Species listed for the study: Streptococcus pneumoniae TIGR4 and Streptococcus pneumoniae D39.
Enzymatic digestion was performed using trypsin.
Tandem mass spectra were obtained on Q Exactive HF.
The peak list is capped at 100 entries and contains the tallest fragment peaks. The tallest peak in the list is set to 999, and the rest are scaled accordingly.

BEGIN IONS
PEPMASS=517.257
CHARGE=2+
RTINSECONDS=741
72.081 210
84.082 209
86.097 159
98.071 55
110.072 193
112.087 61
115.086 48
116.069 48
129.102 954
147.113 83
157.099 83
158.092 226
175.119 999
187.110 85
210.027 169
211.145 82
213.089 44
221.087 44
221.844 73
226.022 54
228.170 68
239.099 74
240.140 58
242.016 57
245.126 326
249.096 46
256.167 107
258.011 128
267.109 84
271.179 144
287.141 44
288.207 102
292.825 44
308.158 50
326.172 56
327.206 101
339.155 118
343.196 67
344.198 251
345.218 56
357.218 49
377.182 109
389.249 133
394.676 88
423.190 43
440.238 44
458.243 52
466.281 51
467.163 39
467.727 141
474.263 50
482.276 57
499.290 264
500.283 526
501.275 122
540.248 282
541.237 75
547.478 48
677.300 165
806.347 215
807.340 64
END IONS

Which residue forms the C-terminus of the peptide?
Arginine, i.e. R.

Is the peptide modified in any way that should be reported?
No.

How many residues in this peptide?
The peptide has 8 residues.

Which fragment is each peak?
y1 +R 175.119
y3 +SD 377.182
y4 +Y 540.248
y5 +H 677.300
y5++ 339.155
y6 +E 806.347
y7++ +K 467.727
b2 +VK 228.170
b3 +E 357.218
y1-NH3 158.092
y6-H2O++ 394.676
b2-NH3 211.145
imm V 72.081
imm K-NH3 84.082
imm H 110.072
imm R-NH3 112.087

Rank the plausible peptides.
VKEHYSDR - very strong